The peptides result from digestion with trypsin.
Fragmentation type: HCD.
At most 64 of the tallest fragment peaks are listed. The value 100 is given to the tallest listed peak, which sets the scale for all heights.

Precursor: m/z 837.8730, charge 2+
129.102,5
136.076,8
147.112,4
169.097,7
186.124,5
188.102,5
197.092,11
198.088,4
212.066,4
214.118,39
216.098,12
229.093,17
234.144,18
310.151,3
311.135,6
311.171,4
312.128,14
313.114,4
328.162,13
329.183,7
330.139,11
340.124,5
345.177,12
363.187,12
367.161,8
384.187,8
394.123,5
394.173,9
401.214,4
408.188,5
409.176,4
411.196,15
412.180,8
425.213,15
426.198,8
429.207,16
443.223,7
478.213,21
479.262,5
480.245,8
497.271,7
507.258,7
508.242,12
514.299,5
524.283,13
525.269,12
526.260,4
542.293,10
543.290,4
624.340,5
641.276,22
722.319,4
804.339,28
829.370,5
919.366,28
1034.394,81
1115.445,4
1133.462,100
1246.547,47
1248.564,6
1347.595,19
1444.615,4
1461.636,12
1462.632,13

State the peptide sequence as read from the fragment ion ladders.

Precursor: m/z 837.8730; charge: 2+; neutral mass: 1673.731 Da.

The y-ion series, read from the C-terminus, with a start of 19.018 (water plus a proton):
y1 147.112: +128.094 = K
y2 234.144: +87.032 = S
y3 363.187: +129.043 = E
y4 478.213: +115.026 = D
y5 641.276: +163.063 = Y
y6 804.339: +163.063 = Y
y7 919.366: +115.027 = D
y8 1034.394: +115.028 = D
y9 1133.462: +99.068 = V
y10 1246.547: +113.085 = L/I
y11 1347.595: +101.048 = T
y12 1461.636: +114.041 = N
Delta (MH+ - last y): 213.10 = a gap that may be G + R, or N + V (this step gives no order)

b ladder as read from the N-terminus, with a proton (1.007) as the base:
b2 214.118: +213.111 = a gap that may be G + R, or N + V (this step gives no order)
b3 328.162: +114.044 = N
b4 429.207: +101.045 = T
b5 542.293: +113.086 = L/I

The steps fix <213.111>NTLVDDYYDESK, where a mass stands for residues that they leave open. Any L could be I.

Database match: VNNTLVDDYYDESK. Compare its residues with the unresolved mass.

213.111 Da is VN, whose residues add up to 213.111.
Calculated mass 1673.742 Da; observed 1673.731 Da.

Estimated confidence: strong
Ion assignments: 129.10 -> y1-H2O+, 136.08 -> Y immonium, 147.11 -> y1+, 186.12 -> a2+, 188.10 -> internal NT-CO, 197.09 -> b2-NH3+, 198.09 -> internal NT-H2O, 214.12 -> b2+, 216.10 -> internal NT, 229.09 -> internal NN, 234.14 -> y2+, 310.15 -> b3-H2O+, 311.14 -> b3-NH3+, 311.17 -> internal NTL-H2O, 312.13 -> internal NNT-H2O, 328.16 -> b3+, 329.18 -> internal NTL, 330.14 -> internal NNT, 345.18 -> y3-H2O+, 363.19 -> y3+, 394.12 -> internal DDY, 401.21 -> a4+, 411.20 -> b4-H2O+, 412.18 -> b4-NH3+, 429.21 -> b4+, 443.22 -> internal NNTL, 478.21 -> y4+, 514.30 -> a5+, 524.28 -> b5-H2O+, 525.27 -> b5-NH3+, 542.29 -> b5+, 624.34 -> b6-NH3+, 641.28 -> y5+, 722.32 -> y12-H2O++, 804.34 -> y6+, 829.37 -> p-NH3++, 919.37 -> y7+, 1034.39 -> y8+, 1115.45 -> y9-H2O+, 1133.46 -> y9+, 1246.55 -> y10+, 1347.60 -> y11+, 1444.62 -> y12-NH3+, 1461.64 -> y12+, 1462.63 -> y12+ iso1